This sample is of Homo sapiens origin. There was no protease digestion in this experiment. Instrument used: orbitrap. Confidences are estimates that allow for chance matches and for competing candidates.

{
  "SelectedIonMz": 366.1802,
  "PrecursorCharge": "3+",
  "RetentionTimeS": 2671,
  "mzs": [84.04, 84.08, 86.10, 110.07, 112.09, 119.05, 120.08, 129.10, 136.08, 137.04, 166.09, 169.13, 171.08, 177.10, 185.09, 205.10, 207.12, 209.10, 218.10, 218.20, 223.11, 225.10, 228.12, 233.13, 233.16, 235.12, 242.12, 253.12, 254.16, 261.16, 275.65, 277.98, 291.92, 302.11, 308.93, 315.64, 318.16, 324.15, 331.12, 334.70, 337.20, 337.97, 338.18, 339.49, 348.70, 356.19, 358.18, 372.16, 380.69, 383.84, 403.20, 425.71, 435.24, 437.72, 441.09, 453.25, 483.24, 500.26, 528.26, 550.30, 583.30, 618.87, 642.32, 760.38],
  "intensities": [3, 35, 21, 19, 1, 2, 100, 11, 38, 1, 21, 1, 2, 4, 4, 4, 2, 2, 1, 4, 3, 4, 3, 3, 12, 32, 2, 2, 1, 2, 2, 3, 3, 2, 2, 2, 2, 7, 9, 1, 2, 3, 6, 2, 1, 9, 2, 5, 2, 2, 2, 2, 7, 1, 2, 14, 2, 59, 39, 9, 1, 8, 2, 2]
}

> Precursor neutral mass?
That works out to 1095.519 Da: (m/z − 1.00728) × 3.

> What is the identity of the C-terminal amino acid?
Phenylalanine (F).

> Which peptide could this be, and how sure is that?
{"KYAHM[Oxidation]INGF": "near certain"}

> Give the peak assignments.
y1	166.09
y2	223.11
b4	500.26
b5 2+	324.15
b6	760.38
b6 2+	380.69
b7 2+	437.72
y2-H2O	205.10
b4-NH3	483.24
b4-NH3 2+	242.12
b5-CH4SO	583.30
b5-NH3 2+	315.64
internal-AH	209.10
internal-YAH	372.16
imm K-NH3	84.08
imm L/I	86.10
imm H	110.07
imm F	120.08
imm Y	136.08

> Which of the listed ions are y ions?
y1 and y2.

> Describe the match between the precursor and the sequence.
Calc. m/z 366.1797, error +1.5 ppm.

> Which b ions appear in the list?
b4, b5, b6 and b7.